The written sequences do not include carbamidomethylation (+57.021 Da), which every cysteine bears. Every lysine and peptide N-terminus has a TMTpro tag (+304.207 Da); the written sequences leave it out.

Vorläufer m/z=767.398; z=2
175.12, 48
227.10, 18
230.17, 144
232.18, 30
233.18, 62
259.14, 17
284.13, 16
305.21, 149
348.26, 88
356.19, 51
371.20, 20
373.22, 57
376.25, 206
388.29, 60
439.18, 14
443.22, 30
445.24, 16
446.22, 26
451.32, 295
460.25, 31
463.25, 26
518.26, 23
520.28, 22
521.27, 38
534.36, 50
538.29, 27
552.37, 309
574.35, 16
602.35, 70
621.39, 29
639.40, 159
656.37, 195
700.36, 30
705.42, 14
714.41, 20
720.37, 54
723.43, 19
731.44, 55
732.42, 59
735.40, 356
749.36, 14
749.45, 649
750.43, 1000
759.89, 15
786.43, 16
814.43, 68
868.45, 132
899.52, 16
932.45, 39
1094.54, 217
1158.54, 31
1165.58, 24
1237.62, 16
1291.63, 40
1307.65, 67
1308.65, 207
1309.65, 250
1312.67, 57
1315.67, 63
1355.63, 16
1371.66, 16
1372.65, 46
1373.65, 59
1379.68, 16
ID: APEPDLM[Oxidation]SPTR - 90%
Modified residues: oxidation on M7; Elemental formula: C59[13C]7H109N15[15N]2O22S; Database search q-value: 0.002; Species: Homo sapiens
Peaks accounted for: 735.40 parent-CH4SO++ | 1094.54 y10-CH4SO | 376.25 b1 | 656.37 y6-CH4SO | 305.21 intact tag | 868.45 y8-CH4SO | 348.26 a1 | 602.35 b3 | 814.43 b5 | 373.22 y3 | 720.37 y6 | 356.19 y3-NH3 | 175.12 y1 | 932.45 y8 | 1158.54 y10 | 460.25 y4 | 443.22 y4-NH3 | 259.14 y2-NH3 | 574.35 a3 | 786.43 a5

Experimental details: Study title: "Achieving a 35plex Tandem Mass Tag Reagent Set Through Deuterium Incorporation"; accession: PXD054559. Taxonomy: Homo sapiens. The sample: material: cells. The digesting enzyme was trypsin. Note that fragmentation was by HCD.